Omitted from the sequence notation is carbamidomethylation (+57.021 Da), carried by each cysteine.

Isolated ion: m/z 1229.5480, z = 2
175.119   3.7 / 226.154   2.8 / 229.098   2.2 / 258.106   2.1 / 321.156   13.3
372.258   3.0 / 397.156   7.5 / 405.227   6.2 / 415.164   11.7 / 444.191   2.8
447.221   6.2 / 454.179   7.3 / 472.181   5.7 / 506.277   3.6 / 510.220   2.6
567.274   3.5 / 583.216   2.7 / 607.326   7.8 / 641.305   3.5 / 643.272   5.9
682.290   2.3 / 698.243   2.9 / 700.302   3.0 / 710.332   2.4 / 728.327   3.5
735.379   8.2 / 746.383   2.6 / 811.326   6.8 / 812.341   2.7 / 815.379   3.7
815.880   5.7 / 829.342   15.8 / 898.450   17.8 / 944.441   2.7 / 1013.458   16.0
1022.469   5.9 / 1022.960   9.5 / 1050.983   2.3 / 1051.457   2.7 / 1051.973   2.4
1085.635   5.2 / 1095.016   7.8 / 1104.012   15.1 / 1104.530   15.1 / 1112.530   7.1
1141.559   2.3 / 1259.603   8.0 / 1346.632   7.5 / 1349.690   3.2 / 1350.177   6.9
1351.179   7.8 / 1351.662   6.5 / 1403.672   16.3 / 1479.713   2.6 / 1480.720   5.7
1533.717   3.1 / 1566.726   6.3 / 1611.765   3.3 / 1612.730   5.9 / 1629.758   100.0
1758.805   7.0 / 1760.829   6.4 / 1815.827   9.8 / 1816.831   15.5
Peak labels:
  175.119 y1 +R
  405.227 y3 +MV
  506.277 y4 +T
  607.326 y5 +T
  735.379 y6 +Q
  898.450 y7 +Y
  1013.458 y8 +D
  1112.530 y9 +V
  1259.603 y10 +F
  1346.632 y11 +S
  1403.672 y12 +G
  1629.758 y14 +PE
  815.379 y14^2
  1758.805 y15 +E
  1815.827 y16 +G
  1022.469 y18^2 +PM
  1050.983 y19^2 +G
  643.272 b6
  700.302 b7 +G
  829.342 b8 +E
  1611.765 y14-H2O
  1612.730 y14-NH3
  682.290 b7-H2O
  811.326 b8-H2O
  415.164 int. EGPM
  815.880 y14^2 M+1
  1816.831 y16 M+1
Call: LDEGPMGEPEGSFVDYQTTMVR (confidence 99%)
Mods: none; Calculated monoisotopic mass: 2457.0828 Da; Matched intensity: 62%; Cleavages seen: 16 of 21; From protein: Talin-1 (TLN1, Q9Y490); Species: Homo sapiens; Precursor neutral mass: 2457.081 Da; Order not shown by the fragments: L1-E3, P5-M6, P9-E10, M20-V21

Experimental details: This sample is of Homo sapiens origin. Experimental condition: material: peripheral blood mononuclear cell nuclear extract; treatment: none (nuclear proteome); extract: nuclear extract, FASP digest; method: label-free, SAX fractionation; fraction: SAX pH 3. The experiment used HCD for fragmentation.